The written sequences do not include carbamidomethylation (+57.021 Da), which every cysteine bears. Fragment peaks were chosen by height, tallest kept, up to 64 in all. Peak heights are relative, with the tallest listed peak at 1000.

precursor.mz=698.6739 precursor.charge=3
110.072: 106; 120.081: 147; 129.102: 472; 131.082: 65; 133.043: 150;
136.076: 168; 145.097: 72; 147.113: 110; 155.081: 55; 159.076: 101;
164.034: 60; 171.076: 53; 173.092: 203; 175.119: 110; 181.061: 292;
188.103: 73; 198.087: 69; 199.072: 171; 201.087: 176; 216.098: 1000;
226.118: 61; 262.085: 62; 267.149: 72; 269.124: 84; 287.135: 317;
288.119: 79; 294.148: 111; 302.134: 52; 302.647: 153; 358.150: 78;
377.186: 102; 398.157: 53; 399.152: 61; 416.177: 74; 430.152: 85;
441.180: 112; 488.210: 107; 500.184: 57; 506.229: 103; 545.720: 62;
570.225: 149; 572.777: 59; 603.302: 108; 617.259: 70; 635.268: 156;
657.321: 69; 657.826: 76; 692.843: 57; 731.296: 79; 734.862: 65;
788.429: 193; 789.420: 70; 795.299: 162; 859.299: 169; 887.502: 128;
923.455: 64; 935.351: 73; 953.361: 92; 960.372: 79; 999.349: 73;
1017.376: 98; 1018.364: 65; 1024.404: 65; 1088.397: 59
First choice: M[Oxidation]S[Formyl]GGDHIHAGTVVGKLEGER
Reliability: 20%
Lower-ranked matches: M[Oxidation]SGGDHIHAGT[Formyl]VVGKLEGER 15%
Measured neutral mass: 2093.000 Da
Explained peaks (first sequence): 110.07 is H immonium; 175.12 is y1; 199.07 is b2-CH4SO; 287.14 is y2-NH3; 545.72 is b11-H2O(2+); 603.30 is y5; 788.43 is y7; 887.50 is y8

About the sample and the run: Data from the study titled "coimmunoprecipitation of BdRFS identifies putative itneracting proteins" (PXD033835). Organism: Brachypodium distachyon. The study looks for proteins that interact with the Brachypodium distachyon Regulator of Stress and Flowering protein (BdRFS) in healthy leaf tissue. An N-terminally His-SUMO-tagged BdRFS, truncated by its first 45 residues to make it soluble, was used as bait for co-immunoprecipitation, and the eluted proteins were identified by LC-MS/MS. Recorded for this sample: material: leaf; health: healthy; extract: co-immunoprecipitation eluate, in-gel trypsin digest. Enzyme: trypsin. Data were collected with HCD fragmentation on Q Exactive HF.